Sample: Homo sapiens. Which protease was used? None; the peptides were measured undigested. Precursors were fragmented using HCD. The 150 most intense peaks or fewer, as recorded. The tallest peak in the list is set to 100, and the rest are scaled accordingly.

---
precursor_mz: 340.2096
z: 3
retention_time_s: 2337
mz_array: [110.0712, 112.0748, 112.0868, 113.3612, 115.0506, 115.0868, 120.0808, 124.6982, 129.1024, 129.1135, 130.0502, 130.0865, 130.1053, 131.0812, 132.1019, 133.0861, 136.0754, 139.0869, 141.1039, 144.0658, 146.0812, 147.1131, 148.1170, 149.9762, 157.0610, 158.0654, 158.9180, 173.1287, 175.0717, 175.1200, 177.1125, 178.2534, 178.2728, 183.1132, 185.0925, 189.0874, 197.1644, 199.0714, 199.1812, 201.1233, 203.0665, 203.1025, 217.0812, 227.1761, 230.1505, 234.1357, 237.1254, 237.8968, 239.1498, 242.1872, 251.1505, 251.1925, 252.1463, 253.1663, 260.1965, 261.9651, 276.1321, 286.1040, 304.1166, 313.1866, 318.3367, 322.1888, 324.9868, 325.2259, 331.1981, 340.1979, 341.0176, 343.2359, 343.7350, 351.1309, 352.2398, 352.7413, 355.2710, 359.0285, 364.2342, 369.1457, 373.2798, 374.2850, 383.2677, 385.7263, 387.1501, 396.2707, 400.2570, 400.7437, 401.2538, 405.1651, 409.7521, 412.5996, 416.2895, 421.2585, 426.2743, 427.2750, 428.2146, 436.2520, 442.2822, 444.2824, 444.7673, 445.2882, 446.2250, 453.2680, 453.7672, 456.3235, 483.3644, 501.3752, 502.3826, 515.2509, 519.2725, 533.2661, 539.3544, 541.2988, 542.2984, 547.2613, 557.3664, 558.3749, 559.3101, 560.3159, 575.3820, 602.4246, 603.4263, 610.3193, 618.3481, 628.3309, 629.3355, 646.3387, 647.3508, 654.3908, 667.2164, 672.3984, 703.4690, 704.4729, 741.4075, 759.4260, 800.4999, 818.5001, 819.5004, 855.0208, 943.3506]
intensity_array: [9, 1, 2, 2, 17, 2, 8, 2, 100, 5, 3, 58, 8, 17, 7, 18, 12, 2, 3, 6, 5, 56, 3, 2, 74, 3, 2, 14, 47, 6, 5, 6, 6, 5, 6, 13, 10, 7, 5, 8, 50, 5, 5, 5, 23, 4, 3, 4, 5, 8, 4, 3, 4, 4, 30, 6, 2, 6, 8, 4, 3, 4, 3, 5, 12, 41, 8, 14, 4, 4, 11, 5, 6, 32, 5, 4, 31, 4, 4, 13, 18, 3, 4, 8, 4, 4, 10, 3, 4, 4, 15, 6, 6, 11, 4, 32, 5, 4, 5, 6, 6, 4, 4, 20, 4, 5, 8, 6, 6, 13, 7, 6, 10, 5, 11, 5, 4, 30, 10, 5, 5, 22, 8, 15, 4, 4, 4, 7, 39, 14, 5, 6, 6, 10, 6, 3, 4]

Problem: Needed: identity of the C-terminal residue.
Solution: Lysine [K].

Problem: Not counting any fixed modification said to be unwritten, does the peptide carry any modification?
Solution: No modification to report.

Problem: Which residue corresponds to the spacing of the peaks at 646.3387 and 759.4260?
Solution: The peaks are 113.0873 apart, matching leucine or isoleucine (L/I) with residue mass 113.0841.

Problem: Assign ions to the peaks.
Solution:
  147.11 y1
  260.20 y2
  373.28 y3
  501.38 y4
  251.19 y4^2+
  602.42 y5
  703.47 y6
  352.24 y6^2+
  818.50 y7
  409.75 y7^2+
  453.27 y8^2+
  201.12 b2
  646.34 b6
  759.43 b7
  129.10 y1-H2O
  130.09 y1-NH3
  242.19 y2-H2O
  355.27 y3-H2O
  483.36 y4-H2O
  343.24 y6-H2O^2+
  400.74 y7-H2O^2+
  183.11 b2-H2O
  628.33 b6-H2O
  741.41 b7-H2O
  173.13 a2
  618.35 a6
  313.19 internal-TTK-H2O
  331.20 internal-TTK
  444.28 internal-TTKL
  446.23 internal-DTTK
  148.12 y1 iso1
  343.74 y6-H2O^2+ iso1
  352.74 y6^2+ iso1
  374.29 y3 iso1
  445.29 internal-TTKL iso1
  453.77 y8^2+ iso1
  502.38 y4 iso1
  603.43 y5 iso1
  629.34 b6-H2O iso1
  704.47 y6 iso1
  819.50 y7 iso1

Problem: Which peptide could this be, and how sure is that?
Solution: ISDTTKLLK 0.99

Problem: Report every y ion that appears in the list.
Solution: y1, y2, y3, y4, y5, y6, y7 and y8.

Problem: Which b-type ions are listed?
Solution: b2, b6 and b7.